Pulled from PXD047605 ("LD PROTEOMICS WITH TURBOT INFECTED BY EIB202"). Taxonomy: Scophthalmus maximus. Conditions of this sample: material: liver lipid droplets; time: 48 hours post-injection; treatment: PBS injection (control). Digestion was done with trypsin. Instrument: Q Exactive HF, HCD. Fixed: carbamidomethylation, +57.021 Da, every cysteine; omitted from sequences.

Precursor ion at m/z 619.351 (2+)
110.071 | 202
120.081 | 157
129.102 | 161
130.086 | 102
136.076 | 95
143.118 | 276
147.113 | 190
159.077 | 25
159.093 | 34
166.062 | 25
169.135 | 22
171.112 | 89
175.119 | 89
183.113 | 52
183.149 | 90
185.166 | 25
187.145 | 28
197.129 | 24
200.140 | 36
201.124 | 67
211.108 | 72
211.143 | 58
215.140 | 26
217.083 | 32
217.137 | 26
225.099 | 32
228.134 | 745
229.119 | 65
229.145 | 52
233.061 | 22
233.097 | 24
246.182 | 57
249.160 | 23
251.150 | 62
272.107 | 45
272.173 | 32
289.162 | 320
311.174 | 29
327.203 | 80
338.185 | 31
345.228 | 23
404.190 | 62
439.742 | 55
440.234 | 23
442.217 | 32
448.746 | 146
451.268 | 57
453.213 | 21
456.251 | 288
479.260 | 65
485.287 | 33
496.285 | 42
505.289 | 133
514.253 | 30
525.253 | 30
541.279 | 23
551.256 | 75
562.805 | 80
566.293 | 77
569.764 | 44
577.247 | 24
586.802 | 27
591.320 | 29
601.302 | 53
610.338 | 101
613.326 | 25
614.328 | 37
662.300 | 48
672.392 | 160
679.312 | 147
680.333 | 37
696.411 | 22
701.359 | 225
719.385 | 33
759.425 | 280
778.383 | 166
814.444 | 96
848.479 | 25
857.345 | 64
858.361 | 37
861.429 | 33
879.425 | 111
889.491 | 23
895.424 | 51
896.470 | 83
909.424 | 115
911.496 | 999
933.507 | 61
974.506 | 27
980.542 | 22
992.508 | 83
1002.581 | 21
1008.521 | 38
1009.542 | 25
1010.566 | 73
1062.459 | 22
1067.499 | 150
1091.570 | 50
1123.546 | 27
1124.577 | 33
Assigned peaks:
ion	m/z
y8	911.50
b2	228.13
y8(2+)	456.25
y6	701.36
precursor-H2O(2+)	610.34
y7	814.44
y1	175.12
b3	327.20
y10(2+)	562.81
y9	1010.57
b2-NH3	211.11
y5	614.33
a2	200.14
y4	485.29
y2	272.17
int. NVP	311.17
Hits:
1. LNVPISEVNPR 99%
Molecular formula: C54H92N16O17 | Calculated mass: 1236.6826 Da | Matched intensity: 35% | Backbone bonds with an ion: 9 of 10 | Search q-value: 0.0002